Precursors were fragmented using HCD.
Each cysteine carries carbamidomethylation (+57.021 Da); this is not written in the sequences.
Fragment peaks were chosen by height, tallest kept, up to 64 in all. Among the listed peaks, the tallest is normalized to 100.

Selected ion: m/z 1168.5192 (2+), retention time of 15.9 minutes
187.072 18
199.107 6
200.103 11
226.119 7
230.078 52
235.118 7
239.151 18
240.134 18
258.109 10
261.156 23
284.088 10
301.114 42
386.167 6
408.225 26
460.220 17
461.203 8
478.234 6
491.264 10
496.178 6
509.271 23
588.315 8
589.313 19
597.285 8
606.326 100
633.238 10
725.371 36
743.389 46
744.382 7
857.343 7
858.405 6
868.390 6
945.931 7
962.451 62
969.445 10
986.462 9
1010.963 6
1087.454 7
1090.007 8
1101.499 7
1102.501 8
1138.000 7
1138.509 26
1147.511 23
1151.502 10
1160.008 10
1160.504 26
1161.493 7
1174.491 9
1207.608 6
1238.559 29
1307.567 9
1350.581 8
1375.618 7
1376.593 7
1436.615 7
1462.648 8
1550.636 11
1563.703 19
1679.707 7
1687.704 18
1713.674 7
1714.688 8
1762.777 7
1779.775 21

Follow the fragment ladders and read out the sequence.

Precursor m/z 1168.5192, charge 2+, neutral mass 2335.024 Da.

Stepping through the y ions from the C-terminus, beginning from water plus a proton (19.018):
y2 261.156: +242.138 = a gap that could be E + L/I, or K + N
y3 408.225: +147.069 = F
y4 509.271: +101.046 = T
y5 606.326: +97.055 = P
y6 743.389: +137.063 = H
y7 858.405: +115.016 = D
y8 986.462: +128.057 = Q
y9 1101.499: +115.037 = D
y10 1238.559: +137.060 = H
y11 1375.618: +137.059 = H
y12 1462.648: +87.030 = S
y13 1563.703: +101.055 = T
y15 1779.775: +216.072 = a gap that could be D + T, or E + S
Whole peptide (MH+) minus the last y ion: 556.26 = unidentified residues

Beginning at a proton (1.007), read the b ions from the N-terminus:
b2 230.078: +229.071 = a gap that could be D + N
b3 301.114: +71.036 = A
b(n) 1350.581: +1049.467 = unidentified residues

The complement of y 1779.775 lies 256.15 from b 301.114: a gap that could be K + Q

Combined: [229.071 Da]A[256.15 Da][216.072 Da]TSHHDQDHPTF[242.138 Da]. These steps give only the mass of each gap.

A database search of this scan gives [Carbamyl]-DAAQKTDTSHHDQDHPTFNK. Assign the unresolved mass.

229.071 Da is [Carbamyl]-DA, whose residues add up to 229.070.
256.15 Da is QK, whose residues add up to 256.154.
216.072 Da is TD, whose residues add up to 216.075.
242.138 Da is NK, whose residues add up to 242.138.
Peptide mass: 2335.021 Da (calculated).

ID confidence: 0.99
Fragment matches: 199.11 = internal-PT; 200.10 = internal-AQ; 230.08 = b2; 235.12 = internal-HP; 261.16 = y2; 301.11 = b3; 408.23 = y3; 460.22 = internal-PTFN; 491.26 = y4-H2O; 496.18 = internal-HDQD; 509.27 = y4; 588.32 = y5-H2O; 606.33 = y5; 725.37 = y6-H2O; 743.39 = y6; 857.34 = b15-NH3++; 858.41 = y7; 945.93 = y16-NH3++; 969.45 = y8-NH3; 986.46 = y8; 1101.50 = y9; 1102.50 = y9 M+1; 1160.01 = precursor-NH3++; 1160.50 = precursor-NH3++ M+1; 1238.56 = y10; 1350.58 = b12; 1375.62 = y11; 1462.65 = y12; 1563.70 = y13; 1713.67 = b15-NH3; 1714.69 = b15-NH3 M+1; 1779.78 = y15